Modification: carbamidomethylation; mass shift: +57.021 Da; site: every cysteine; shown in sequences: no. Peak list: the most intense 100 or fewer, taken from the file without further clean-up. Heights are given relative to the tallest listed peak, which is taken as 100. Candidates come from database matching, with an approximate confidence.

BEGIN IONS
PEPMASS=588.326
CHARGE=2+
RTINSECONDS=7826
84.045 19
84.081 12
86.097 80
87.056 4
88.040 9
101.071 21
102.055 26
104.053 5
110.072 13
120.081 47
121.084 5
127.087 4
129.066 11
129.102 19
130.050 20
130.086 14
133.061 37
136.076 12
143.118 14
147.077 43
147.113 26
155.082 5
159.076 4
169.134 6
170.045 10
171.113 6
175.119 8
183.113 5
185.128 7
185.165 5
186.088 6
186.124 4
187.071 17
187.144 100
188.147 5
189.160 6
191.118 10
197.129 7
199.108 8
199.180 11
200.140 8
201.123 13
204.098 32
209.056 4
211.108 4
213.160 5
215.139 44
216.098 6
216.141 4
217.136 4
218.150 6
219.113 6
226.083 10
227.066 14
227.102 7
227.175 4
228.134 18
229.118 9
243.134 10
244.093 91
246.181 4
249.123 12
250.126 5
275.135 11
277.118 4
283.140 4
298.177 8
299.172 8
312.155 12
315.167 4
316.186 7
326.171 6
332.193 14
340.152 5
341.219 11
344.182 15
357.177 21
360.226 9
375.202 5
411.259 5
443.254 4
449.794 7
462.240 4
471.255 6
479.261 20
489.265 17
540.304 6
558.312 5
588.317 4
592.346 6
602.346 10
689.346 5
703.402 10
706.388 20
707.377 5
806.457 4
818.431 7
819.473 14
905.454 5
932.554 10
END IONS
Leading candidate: DQLINIFNAK
Estimated confidence: very strong, 99%
Formula: C53H86N14O16
Bond coverage: 8 of 9
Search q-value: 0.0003
From protein: Sensory neuron membrane protein 2 (scav-3, Q9XTT3)
Species: Caenorhabditis elegans
Neutral mass: 1174.637 Da
Ion assignments: 244.093 [b2], 86.097 [immonium L/I], 120.081 [immonium F], 147.113 [y1], 101.071 [immonium Q], 357.177 [b3], 706.388 [y6], 479.261 [y4], 84.045 [immonium Q-17], 129.102 [y1-18], 227.066 [b2-17], 130.086 [y1-17], 819.473 [y7], 332.193 [y3], 201.123 [y2-17], 84.081 [immonium K-17], 341.219 [int. LIN], 226.083 [b2-18], 932.554 [y8], 88.040 [a1], 200.140 [y2-18], 592.346 [y5], 218.150 [y2], 216.098 [a2], 375.202 [int. NIF], 340.152 [b3-17], 121.084 [immonium F iso1], 315.167 [y3-17], 87.056 [immonium N], 462.240 [y4-17]
Likely co-fragmented peptide: TITLEVEASDTIENVK (3+, m/z 587.98): 215.139 [b2], 246.181 [y2], 316.186 [b3], 360.226 [y3], 489.265 [y4], 558.312 [b5], 602.346 [y5], 703.402 [y6], 905.454 [y8]

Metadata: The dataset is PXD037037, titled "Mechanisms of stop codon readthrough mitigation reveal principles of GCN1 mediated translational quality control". The study covers Caenorhabditis elegans and Homo sapiens. The enzyme used for digestion was trypsin. Instrument and fragmentation method: Q Exactive HF, HCD.